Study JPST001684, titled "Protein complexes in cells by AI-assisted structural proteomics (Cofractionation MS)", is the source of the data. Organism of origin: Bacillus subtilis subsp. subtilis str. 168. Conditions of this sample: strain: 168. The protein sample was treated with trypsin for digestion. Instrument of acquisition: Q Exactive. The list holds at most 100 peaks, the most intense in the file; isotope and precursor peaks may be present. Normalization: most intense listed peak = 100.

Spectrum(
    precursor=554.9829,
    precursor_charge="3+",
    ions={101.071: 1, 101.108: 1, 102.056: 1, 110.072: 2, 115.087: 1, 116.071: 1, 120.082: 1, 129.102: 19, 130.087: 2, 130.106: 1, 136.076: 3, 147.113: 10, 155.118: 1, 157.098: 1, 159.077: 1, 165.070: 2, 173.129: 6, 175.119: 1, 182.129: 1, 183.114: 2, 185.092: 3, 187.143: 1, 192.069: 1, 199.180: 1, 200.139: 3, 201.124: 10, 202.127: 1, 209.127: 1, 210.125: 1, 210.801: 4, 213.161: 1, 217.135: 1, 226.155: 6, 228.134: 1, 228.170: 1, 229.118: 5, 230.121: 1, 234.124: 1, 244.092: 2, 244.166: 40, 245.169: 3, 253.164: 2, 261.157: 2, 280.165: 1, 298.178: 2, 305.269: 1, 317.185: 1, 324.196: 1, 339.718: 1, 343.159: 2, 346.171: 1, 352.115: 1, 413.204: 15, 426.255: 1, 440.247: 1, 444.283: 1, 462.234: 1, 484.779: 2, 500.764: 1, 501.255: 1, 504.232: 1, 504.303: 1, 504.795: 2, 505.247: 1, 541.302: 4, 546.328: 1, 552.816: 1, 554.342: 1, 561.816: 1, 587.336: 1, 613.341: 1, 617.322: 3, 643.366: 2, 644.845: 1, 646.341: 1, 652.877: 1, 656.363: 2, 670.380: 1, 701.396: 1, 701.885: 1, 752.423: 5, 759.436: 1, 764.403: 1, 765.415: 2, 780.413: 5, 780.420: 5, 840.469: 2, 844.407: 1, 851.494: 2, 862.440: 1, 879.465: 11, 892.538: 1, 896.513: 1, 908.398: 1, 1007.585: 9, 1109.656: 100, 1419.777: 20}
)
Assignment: IMRELHVKPSIDPK, very strong
Precursor mass error: -1.1 ppm
Matched intensity: 42%
Source protein: NH(3)-dependent NAD(+) synthetase (nadE, P08164)
Taxon: Bacillus subtilis
Precursor neutral mass: 1661.927 Da
Fragment ions: y1 = 147.113; y2 = 244.166; y6 = 656.363; b5 = 643.366; b6 = 780.420; b7^2 = 440.247; b8 = 1007.585; b11^2 = 652.877; b12 = 1419.777; y1-18 = 129.102; y1-17 = 130.087; y2-18 = 226.155; y5-18 = 541.302; b10-18^2 = 587.336; b12-17^2 = 701.885; a2 = 217.135; a6 = 752.423; internal PSI-18 = 280.165; internal PSI = 298.178; internal PSID = 413.204; immonium K = 101.108; immonium E = 102.056; immonium H = 110.072; y1-18+i = 130.106; y2+i = 245.169